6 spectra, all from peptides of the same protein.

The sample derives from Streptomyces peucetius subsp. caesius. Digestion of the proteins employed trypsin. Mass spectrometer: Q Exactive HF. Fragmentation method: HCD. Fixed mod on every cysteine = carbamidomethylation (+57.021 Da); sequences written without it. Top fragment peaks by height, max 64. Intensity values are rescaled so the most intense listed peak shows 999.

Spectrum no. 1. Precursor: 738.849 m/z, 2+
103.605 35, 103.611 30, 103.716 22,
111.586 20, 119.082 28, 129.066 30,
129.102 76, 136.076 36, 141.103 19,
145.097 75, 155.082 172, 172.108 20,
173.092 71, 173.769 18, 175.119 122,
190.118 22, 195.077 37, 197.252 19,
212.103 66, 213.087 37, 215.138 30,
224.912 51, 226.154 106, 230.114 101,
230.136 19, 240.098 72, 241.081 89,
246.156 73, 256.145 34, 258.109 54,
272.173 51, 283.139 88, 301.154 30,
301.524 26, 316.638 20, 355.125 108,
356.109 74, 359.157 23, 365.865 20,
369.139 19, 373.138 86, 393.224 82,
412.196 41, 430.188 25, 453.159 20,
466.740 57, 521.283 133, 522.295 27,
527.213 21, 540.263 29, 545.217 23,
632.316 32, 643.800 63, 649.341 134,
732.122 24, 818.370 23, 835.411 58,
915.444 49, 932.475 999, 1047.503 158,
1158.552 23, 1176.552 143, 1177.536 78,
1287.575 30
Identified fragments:
145.097  a2+
155.082  b2-H2O+
173.092  b2+
175.119  y1+
212.103  TQ-H2O internal
213.087  DP internal
230.114  TQ internal
240.098  QE-H2O internal
246.156  y2+
258.109  QE internal
283.139  b3-H2O+
301.154  b3+
355.125  QED-H2O internal
359.157  TQE internal
373.138  QED internal
393.224  y3+
412.196  PWQ internal
430.188  b4+
466.740  y7++
521.283  y4+
527.213  b5-H2O+
545.217  b5+
632.316  y5-NH3+
643.800  y10-H2O++
649.341  y5+
835.411  y6+
915.444  y7-NH3+
932.475  y7+
1047.503  y8+
1176.552  y9+
1287.575  y10-NH3+
Best hit: ATQEDPWQQFAR 99%

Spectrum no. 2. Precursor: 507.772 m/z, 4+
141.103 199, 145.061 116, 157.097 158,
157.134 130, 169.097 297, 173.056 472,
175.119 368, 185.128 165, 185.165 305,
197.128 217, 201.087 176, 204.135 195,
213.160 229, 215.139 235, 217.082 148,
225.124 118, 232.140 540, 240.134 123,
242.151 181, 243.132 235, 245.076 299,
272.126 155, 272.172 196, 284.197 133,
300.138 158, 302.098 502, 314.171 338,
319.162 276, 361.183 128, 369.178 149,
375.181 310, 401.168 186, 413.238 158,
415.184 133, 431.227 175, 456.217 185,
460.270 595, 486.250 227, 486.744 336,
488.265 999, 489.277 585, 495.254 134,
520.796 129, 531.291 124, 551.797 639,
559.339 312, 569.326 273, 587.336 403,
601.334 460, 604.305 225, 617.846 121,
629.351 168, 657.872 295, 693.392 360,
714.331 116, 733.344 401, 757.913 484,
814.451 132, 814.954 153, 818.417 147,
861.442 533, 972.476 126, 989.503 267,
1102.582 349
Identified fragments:
145.061  GD-CO internal
157.097  b2+
157.134  AL-CO internal
173.056  GD internal
175.119  y1+
185.128  AL internal
185.165  LV-CO internal
201.087  EA internal
213.160  LV internal
215.139  EI-CO internal
217.082  DE-CO internal
225.124  EI-H2O internal
232.140  y2+
242.151  LQ internal
243.132  EI internal
245.076  DE internal
272.126  b3+
284.197  ALV internal
302.098  GDE internal
314.171  IEA internal
361.183  y3+
401.168  b4+
413.238  EALV internal
415.184  GDEI internal
431.227  y7++
486.250  y8-H2O++
486.744  y8-NH3++
489.277  y4+
495.254  y8++
551.797  y9++
601.334  y10++
604.305  y5+
657.872  y11++
693.392  y12++
714.331  b7+
733.344  y6+
757.913  y13++
814.451  y14++
814.954  y14++ iso1
861.442  y7+
972.476  y8-NH3+
989.503  y8+
1102.582  y9+
Best hit: VGDEIEALVLQKEDKEGR 99%

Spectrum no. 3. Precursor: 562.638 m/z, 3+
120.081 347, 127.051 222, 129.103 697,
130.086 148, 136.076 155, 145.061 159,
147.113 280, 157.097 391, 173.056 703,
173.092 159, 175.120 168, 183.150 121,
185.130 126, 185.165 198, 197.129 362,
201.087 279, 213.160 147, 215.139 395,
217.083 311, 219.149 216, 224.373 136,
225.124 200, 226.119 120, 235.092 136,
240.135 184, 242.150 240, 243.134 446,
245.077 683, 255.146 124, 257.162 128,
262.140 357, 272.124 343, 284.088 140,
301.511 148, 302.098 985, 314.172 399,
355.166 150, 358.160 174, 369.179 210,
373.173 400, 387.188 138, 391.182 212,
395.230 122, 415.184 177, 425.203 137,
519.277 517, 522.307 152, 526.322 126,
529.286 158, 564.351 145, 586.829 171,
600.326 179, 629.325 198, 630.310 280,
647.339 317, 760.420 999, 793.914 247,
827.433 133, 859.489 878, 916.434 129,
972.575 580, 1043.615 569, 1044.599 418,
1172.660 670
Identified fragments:
129.103  a2+
130.086  y1-NH3+
145.061  GD-CO internal
147.113  y1+
157.097  b2+
173.056  GD internal
173.092  EA-CO internal
185.130  AL internal
185.165  LV-CO internal
201.087  EA internal
213.160  LV internal
215.139  EI-CO internal
217.083  DE-CO internal
225.124  EI-H2O internal
242.150  LQ internal
243.134  EI internal
245.077  DE internal
257.162  QK internal
262.140  y2+
272.124  b3+
284.088  GDE-H2O internal
302.098  GDE internal
314.172  IEA internal
358.160  DEI internal
373.173  y3-H2O+
391.182  y3+
415.184  GDEI internal
519.277  y4+
522.307  y9++
586.829  y10++
629.325  y5-H2O+
630.310  y5-NH3+
647.339  y5+
760.420  y6+
793.914  y14++
859.489  y7+
972.575  y8+
1043.615  y9+
1172.660  y10+
Best hit: VGDEIEALVLQKEDK 99%

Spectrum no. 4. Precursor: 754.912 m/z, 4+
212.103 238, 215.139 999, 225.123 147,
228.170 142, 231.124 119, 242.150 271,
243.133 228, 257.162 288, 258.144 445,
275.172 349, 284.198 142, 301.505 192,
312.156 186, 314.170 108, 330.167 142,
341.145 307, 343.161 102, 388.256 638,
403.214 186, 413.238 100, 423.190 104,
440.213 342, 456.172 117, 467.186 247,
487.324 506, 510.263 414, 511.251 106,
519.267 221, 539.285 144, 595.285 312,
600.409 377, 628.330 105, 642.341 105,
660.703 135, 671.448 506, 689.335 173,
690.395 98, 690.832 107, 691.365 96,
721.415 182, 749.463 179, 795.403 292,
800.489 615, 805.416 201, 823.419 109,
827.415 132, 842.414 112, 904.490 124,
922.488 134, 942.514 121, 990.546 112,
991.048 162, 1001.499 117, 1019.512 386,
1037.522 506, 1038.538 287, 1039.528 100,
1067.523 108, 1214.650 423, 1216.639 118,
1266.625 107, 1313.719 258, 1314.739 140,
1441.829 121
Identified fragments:
212.103  PN internal
215.139  a2+
225.123  b2-H2O+
228.170  VK internal
242.150  LQ internal
243.133  b2+
257.162  y2-H2O+
258.144  y2-NH3+
275.172  y2+
284.198  ALV internal
312.156  b3-H2O+
314.170  IEA internal
330.167  b3+
341.145  PNE internal
343.161  NEV internal
388.256  y3+
403.214  b7-H2O++
413.238  EALV internal
440.213  PNEV internal
456.172  DPNE internal
467.186  HDVD internal
487.324  y4+
510.263  b9-H2O++
519.267  b9++
539.285  PNEVV internal
600.409  y5+
660.703  y18+++
671.448  y6+
689.335  b12++
690.395  b6-H2O+
691.365  b6-NH3+
721.415  y13++
800.489  y7+
805.416  b7-H2O+
823.419  b7+
904.490  b8-H2O+
922.488  b8+
990.546  y18++
991.048  y18++ iso1
1019.512  b9-H2O+
1037.522  b9+
1214.650  y11+
1313.719  y12+
1441.829  y13+
Best hit: ELSIKHDVDPNEVVKVGDEIEALVLQK 99%

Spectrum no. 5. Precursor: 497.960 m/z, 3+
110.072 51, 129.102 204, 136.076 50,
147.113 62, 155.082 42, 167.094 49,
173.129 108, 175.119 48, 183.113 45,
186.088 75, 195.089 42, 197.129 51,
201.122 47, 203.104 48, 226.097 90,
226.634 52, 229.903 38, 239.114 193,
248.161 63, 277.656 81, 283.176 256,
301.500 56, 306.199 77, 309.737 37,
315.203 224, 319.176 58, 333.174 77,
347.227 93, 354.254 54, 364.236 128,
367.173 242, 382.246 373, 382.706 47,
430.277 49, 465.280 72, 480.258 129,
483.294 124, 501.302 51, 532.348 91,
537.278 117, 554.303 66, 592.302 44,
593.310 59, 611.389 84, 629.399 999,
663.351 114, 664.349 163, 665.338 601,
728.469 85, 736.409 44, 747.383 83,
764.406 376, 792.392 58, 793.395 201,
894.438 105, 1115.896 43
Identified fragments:
110.072  imm(H)
129.102  y1-H2O+
147.113  y1+
155.082  PG internal
173.129  VT-CO internal
183.113  VT-H2O internal
186.088  GQ internal
197.129  VP internal
201.122  VT internal
239.114  b2+
248.161  y2+
283.176  PGK internal
306.199  y6-H2O++
315.203  y6++
333.174  b6++
347.227  y3+
367.173  b3+
382.246  VPGK internal
382.706  b7++
480.258  b4+
483.294  PGKVT internal
532.348  y5+
537.278  b5+
611.389  y6-H2O+
629.399  y6+
665.338  b6+
728.469  y7+
736.409  a7+
747.383  b7-NH3+
764.406  b7+
Best hit: THQIGQVVPGKVTK 99%

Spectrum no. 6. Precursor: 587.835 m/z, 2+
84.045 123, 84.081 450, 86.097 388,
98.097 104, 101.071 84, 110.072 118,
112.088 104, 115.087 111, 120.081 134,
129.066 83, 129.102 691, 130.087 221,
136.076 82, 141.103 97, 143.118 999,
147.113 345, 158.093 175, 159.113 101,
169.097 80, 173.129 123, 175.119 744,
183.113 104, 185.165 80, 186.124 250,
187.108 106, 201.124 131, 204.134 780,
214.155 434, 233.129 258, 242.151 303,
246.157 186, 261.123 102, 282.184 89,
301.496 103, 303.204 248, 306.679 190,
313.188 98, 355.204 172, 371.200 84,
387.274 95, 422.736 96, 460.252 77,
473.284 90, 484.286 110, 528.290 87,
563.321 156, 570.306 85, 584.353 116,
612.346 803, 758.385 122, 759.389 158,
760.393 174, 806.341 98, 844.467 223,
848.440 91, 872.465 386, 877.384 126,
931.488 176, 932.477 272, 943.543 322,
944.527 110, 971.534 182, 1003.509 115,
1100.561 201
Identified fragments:
84.045  imm(Q-NH3)
84.081  imm(K-NH3)
86.097  imm(L/I)
101.071  imm(Q)
112.088  imm(R-NH3)
129.102  y1-H2O+
130.087  y1-NH3+
136.076  imm(Y)
147.113  y1+
186.124  y2-H2O+
187.108  y2-NH3+
204.134  y2+
303.204  y3+
306.679  b5++
355.204  b6++
371.200  b3+
460.252  y8++
484.286  b4+
563.321  y5+
584.353  a5+
612.346  b5+
844.467  a7+
872.465  b7+
943.543  a8+
971.534  b8+
Best hit: VRDLQPYVGK 99%

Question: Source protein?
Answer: 30S ribosomal protein S1 (rpsA, A0ABY6I3I2).

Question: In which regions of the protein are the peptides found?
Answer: ELSIKHDVDPNEVVKVGDEIEALVLQK (70-96), VGDEIEALVLQKEDK (85-99), VGDEIEALVLQKEDKEGR (85-102), VRDLQPYVGK (161-170), ATQEDPWQQFAR (281-292), THQIGQVVPGKVTK (293-306).

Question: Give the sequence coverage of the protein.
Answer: 69 of 500 residues; coverage 14%.